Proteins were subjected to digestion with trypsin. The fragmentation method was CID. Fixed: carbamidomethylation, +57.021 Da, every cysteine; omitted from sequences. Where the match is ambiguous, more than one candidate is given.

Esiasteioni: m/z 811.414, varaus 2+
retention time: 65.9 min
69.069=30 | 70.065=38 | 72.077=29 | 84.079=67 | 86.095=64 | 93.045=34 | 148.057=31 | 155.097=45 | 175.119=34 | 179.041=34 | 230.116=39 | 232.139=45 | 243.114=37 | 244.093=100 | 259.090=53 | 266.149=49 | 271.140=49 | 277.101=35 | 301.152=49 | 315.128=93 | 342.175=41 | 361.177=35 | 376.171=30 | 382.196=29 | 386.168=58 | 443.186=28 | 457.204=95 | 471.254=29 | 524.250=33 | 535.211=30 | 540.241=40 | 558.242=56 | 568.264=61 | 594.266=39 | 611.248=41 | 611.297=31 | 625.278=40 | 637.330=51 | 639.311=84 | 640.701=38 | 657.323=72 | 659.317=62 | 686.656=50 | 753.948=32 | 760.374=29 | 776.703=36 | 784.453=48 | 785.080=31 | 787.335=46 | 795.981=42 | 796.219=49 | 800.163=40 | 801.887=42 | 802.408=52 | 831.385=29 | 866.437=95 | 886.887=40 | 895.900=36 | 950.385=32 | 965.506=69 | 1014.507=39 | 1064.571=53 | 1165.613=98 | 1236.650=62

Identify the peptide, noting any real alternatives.
DAGAAATVVGTALYEGR (prob. 0.99)

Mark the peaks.
Imm-L/I: 86.095
y1: 175.119
y2: 232.139
b3: 244.093
int AGAA: 271.140
b4: 315.128
y3: 361.177
b5: 386.168
b6: 457.204
y4: 524.250
b7-H2O: 540.241
b7: 558.242
y5: 637.330
b8-H2O: 639.311
b8: 657.323
precursor-H2O(2+): 802.408
y8: 866.437
y9: 965.506
y10: 1064.571
y11: 1165.613
y12: 1236.650

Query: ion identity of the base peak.
The peak at m/z 244.093 is b3: the first 3 residues (DAG), charge 1+.

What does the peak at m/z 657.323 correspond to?
The ion at m/z 657.323 is b8, corresponding to the first 8 residues (DAGAAATV), charge 1+.